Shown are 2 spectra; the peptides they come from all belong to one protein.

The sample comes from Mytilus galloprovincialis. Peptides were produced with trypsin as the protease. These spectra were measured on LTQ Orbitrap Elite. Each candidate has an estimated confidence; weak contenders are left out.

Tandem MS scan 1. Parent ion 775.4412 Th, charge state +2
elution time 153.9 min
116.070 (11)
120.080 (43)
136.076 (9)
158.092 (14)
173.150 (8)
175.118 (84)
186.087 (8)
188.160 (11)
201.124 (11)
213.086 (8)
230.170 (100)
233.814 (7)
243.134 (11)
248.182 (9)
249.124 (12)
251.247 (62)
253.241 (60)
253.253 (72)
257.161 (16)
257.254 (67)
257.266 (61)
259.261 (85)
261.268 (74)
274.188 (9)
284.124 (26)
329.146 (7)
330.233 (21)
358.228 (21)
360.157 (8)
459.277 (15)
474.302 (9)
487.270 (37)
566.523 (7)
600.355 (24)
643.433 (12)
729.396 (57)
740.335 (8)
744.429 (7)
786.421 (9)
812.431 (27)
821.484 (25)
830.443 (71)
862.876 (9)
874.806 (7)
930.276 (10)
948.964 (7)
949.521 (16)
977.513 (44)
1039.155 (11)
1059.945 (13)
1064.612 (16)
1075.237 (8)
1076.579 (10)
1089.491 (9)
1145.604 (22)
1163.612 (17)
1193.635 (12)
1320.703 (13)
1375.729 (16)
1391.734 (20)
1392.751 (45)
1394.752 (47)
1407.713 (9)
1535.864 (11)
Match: [TMT6plex]-QEIETFVSLVR [confident]
What each peak is: whole tag = 230.170, y1 = 175.118, b5 = 830.443, b4 = 729.396, b6 = 977.513, F immonium = 120.080, b2 = 487.270, b5-H2O = 812.431, y7 = 821.484, b3 = 600.355, b8-H2O = 1145.604, a1 = 330.233, b1 = 358.228, b8 = 1163.612, a6 = 949.521, y2-NH3 = 257.161, a2 = 459.277, y1-NH3 = 158.092, b7 = 1076.579, y2 = 274.188, y4 = 474.302

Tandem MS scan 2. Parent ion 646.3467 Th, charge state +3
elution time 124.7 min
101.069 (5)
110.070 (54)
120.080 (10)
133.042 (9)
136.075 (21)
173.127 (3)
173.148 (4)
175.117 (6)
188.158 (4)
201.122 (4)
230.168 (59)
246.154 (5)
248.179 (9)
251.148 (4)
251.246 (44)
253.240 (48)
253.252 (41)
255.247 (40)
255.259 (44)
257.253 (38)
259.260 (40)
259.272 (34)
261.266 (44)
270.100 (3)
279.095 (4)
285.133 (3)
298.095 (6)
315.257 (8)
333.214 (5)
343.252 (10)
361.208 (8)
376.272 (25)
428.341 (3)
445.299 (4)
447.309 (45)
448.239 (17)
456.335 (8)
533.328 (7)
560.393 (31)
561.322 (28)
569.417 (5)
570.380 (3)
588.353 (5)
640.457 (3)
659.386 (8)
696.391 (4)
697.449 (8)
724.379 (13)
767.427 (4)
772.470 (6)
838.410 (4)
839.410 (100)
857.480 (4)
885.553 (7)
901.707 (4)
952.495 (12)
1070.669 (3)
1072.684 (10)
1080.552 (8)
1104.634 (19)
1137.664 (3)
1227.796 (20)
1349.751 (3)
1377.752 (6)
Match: [TMT6plex]-MSLYDIQC[Carbamidomethyl]HLAK[TMT6plex] [confident]
What each peak is: b5 = 839.410, whole tag = 230.168, H immonium = 110.070, y2 = 447.309, y3 = 560.393, b3 = 561.322, y1 = 376.272, Y immonium = 136.075, b2 = 448.239, b4 = 724.379, b6 = 952.495, C(cam) immonium = 133.042, b1 = 361.208, b7 = 1080.552, y4 = 697.449, a3 = 533.328, a1 = 333.214, Q immonium = 101.069, y5 = 857.480, a4 = 696.391

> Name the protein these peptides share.
Inositol 1,4,5-trisphosphate receptor (MGAL_10B034685, A0A8B6FUU9).